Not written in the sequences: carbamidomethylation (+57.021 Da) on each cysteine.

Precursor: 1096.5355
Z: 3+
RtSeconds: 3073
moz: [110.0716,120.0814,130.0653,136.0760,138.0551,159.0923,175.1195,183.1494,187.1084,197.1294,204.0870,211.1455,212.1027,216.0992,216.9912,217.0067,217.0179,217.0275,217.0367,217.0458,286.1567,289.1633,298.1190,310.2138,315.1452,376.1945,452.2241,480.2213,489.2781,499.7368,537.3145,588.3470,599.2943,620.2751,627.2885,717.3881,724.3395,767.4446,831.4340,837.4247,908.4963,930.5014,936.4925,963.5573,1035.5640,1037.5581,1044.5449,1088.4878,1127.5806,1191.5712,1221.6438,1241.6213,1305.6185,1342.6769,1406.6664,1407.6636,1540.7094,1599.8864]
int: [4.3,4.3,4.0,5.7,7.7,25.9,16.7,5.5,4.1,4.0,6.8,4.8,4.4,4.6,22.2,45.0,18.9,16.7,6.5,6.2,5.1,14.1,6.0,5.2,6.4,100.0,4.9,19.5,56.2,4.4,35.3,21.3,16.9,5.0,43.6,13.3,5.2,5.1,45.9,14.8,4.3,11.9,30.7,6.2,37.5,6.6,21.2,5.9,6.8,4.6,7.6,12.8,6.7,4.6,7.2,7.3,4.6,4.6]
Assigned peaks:
H immonium	110.0716
F immonium	120.0814
W immonium	159.0923
y1	175.1195
int. PL-CO	183.1494
int. PL	211.1455
int. TN	216.0992
int. VW	286.1567
y2	289.1633
int. PLV	310.2138
int. WQ	315.1452
y3	376.1945
a4	452.2241
b4	480.2213
y4	489.2781
y5	588.3470
a5	599.2943
b5	627.2885
y6	717.3881
b6	724.3395
y7	831.4340
b7	837.4247
a8	908.4963
y8	930.5014
b8	936.4925
b9	1035.5640
y9	1044.5449
y10-CH4SO	1127.5806
y10	1191.5712
b10	1221.6438
y11-CH4SO	1241.6213
y11	1305.6185
y12-CH4SO	1342.6769
y12	1406.6664
y12 M+1	1407.6636
Putative peptide: LNDHFPLVVWQTGSGTQTNM[+15.9949]NVNEVISNR with an M+1 precursor
Probability: 90%
Modifications: oxidation on M20; Chemical formula: C141H220N42O47S; Explained intensity: 72%; Backbone bonds with an ion: 19 of 28; Measured neutral mass: 3286.585 Da (M+1 peak)

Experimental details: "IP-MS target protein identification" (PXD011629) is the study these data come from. Sample details: material: SDS-PAGE gel band of immunoprecipitate; treatment: immunoprecipitation with monoclonal antibody; extract: antibody pull-down, in-gel digest. The digesting enzyme was trypsin. Note that fragmentation was by HCD.